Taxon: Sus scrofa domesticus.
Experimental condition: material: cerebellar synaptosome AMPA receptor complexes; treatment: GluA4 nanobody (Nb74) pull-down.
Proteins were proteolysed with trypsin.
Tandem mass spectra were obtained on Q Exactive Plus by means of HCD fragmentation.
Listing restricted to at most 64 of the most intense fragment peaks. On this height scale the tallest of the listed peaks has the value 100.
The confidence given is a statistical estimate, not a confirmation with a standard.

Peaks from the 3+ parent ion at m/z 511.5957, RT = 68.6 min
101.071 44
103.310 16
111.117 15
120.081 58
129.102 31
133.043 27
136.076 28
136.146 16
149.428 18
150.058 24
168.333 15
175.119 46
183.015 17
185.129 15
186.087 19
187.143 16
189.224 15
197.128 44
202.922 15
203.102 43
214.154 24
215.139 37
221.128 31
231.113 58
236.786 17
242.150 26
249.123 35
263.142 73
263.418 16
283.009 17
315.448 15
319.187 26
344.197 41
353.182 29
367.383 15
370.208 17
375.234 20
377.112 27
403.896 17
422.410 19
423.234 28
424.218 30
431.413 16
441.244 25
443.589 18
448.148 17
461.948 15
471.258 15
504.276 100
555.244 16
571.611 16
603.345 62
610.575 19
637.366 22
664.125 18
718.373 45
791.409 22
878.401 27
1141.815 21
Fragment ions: y4 = 504.276; y5 = 603.345; y1 = 175.119; y6 = 718.373; a1 = 101.071; b4-NH3 = 424.218; b3-NH3 = 353.182; b4-H2O = 423.234; imm. C(cam) = 133.043; y7 = 878.401; int TC[Carbamidomethyl]D = 377.112; b2 = 242.150; b4 = 441.244; a2 = 214.154; b6-H2O = 637.366; y3 = 375.234; b3 = 370.208
Peptide matches:
1. QLQALTC[Carbamidomethyl]DVESLR	0.99
Monoisotopic mass: 1531.7664 Da | Precursor mass error: -0.8 ppm | Explained intensity: 37% | Bonds covered: 9 of 12 | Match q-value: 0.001 | Observed mass: 1531.765 Da | Stretches of unproven order: Q1-L2, L5-T6, S11-L12